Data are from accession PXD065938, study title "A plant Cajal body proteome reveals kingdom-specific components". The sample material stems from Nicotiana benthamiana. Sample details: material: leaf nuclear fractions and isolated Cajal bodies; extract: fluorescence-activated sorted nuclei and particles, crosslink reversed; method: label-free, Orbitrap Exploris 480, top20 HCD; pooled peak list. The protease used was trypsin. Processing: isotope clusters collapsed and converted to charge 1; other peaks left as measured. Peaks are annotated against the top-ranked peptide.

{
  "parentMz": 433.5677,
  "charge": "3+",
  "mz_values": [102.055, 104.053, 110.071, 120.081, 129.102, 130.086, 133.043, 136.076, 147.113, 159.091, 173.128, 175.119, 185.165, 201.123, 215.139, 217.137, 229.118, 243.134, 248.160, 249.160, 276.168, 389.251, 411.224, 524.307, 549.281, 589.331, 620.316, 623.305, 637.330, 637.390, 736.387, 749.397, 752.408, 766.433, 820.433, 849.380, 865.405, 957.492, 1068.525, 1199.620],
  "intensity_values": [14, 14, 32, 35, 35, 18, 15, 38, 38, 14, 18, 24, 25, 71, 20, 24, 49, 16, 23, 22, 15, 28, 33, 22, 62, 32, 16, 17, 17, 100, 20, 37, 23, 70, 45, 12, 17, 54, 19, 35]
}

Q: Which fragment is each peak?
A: y1 (175.119); y2 (276.168); y3 (389.251); y4 (549.281); y6 (749.397); y7 (820.433); y8 (957.492); y10 (1199.620); b6 (637.330); y9-H2O (1068.525); a2 (185.165); Imm-E (102.055); Imm-H (110.071); Imm-C(cam) (133.043)

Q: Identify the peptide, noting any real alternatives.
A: VLEHASIC[Carbamidomethyl]LTR
P(correct): 99%
Lower-ranked matches: none

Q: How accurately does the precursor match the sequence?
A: The theoretical m/z is 433.5677, which gives an error of 0.0 ppm.